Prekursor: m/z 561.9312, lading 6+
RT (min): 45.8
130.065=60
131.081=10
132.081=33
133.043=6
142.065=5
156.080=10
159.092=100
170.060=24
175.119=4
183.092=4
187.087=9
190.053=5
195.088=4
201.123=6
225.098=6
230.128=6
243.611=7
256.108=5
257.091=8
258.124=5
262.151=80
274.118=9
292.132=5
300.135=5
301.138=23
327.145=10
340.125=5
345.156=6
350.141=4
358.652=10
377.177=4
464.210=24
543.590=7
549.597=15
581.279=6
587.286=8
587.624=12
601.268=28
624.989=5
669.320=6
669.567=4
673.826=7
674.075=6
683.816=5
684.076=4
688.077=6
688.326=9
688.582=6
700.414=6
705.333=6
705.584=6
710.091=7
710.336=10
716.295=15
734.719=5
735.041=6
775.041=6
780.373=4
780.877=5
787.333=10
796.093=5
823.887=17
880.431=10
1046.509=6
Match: WSAWSGSAGHHSDQLLSFRPVLC[+57.0215]AN[+0.9840]HSDSR, 0.90
Calculated mass: 3365.5385 Da | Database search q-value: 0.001 | From protein: Beta-crystallin A2 (CRYBA2, P26444) | Neutral mass: 3365.544 Da | Residues whose order the peaks leave open: W1-S2, W4-Q14, F18-C23
Assignments: imm. W (159.09) | y2 (262.15) | y5 (601.27) | y4 (464.21) | y5++ (301.14) | y14++ (823.89) | y14+++ (549.60) | y6 (716.30) | y15+++ iso1 (587.62) | y15++ (880.43) | y6++ (358.65) | b3-H2O (327.15) | y7 (787.33) | b2 (274.12) | y15+++ (587.29) | int. HS (225.10) | b3 (345.16) | int. AW-CO (230.13) | int. LS (201.12) | imm. C(cam) (133.04) | b2-H2O (256.11) | int. HSD (340.13) | y5-H2O++ (292.13) | int. AW (258.12) | y16+++ (624.99) | y13++ iso1 (780.88) | y1 (175.12) | int. GH (195.09) | y6-NH3++ (350.14) | y3 (377.18) | y13++ (780.37)

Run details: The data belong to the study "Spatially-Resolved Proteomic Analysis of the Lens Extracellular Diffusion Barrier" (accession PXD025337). Organism: Bos taurus. Sample details: material: lens cortex (laser capture microdissected). The digestion used trypsin. Instrument and fragmentation method: Q Exactive Plus, HCD.